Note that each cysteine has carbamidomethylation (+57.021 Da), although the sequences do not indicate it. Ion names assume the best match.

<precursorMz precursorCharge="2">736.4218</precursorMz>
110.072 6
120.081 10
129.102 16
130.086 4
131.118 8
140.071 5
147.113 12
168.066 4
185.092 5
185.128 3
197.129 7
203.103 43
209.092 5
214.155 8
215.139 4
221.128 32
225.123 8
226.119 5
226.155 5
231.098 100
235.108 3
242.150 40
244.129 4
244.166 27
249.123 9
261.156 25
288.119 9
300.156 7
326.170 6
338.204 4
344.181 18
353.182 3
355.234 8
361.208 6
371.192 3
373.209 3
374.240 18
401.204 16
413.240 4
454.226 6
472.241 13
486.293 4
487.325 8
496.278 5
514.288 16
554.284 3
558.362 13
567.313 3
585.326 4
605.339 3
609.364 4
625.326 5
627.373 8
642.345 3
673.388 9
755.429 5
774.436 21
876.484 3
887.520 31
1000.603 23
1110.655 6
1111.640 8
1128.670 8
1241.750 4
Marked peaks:
y1: 147.11
y2: 261.16
y3: 374.24
y4: 487.33
y5: 558.36
y6: 673.39
y7: 774.44
y8: 887.52
y9: 1000.60
y10: 1128.67
y11: 1241.75
b2: 231.10
b3: 344.18
b4: 472.24
b5: 585.33
y1-H2O: 129.10
y1-NH3: 130.09
y2-NH3: 244.13
y10-H2O: 1110.66
y10-NH3: 1111.64
b3-H2O: 326.17
b4-H2O: 454.23
b5-H2O: 567.31
a2: 203.10
int. AL: 185.13
int. LT-H2O: 197.13
int. IQ-CO: 214.16
int. LT: 215.14
int. IQ: 242.15
int. TDA: 288.12
int. DAL: 300.16
int. EIQ-H2O: 353.18
int. IQI: 355.23
int. EIQ: 371.19
int. LTDA: 401.20
int. DALL: 413.24
Match: TEIQILTDALLNK
Estimated confidence: 99%
Other possibilities: none
Mods: none | Elemental formula: C65H114N16O22 | Error: -0.2 ppm | Intensity explained: 72% | Cleavages seen: 11 of 12 | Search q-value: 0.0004 | Residues whose order the peaks leave open: T1-E2

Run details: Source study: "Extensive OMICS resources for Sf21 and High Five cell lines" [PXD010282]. Species listed for the study: Spodoptera frugiperda and Trichoplusia ni. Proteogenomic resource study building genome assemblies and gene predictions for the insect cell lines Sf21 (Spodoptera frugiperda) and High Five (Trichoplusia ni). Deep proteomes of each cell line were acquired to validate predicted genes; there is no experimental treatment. Recorded for this sample: strain: Sf21; material: cells; extract: tryptic peptides, high pH reversed-phase prefractionated; method: MaxQuant Andromeda peak list, HCD FTMS. Proteins were cut into peptides with trypsin. These are deconvoluted peaks, so an ion of higher charge, the precursor included, can appear at its 1+ m/z.